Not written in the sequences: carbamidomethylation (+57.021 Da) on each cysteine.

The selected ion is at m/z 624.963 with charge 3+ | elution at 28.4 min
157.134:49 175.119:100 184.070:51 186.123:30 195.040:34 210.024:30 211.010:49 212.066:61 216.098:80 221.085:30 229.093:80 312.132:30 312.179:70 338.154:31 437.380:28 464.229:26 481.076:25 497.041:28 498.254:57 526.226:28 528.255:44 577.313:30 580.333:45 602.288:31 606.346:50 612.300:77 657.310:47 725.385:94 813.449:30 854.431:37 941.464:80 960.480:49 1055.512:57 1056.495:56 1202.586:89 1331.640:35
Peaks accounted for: {"y1": 175.12, "y2": 312.18, "y3": 498.25, "y4": 612.30, "y5": 725.39, "y6": 854.43, "y7": 941.46, "y8": 1055.51, "y8 2+": 528.26, "y9": 1202.59, "b2": 229.09, "y10-NH3 2+": 657.31, "b2-NH3": 212.07, "b3-H2O": 312.13, "b5-NH3": 526.23, "internal NT": 216.10}
Possible identities:
#1 NNTNVQFNSELNWHR	99%
PTMs: none
Formula: C80H117N27O26
Theoretical neutral mass: 1871.8663 Da
Precursor neutral mass: 1871.867 Da

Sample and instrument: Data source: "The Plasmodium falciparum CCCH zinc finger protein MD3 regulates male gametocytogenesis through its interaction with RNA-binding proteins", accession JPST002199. Experimental condition: organism: Plasmodium falciparum. Protein cleavage by trypsin. Fragmented by HCD.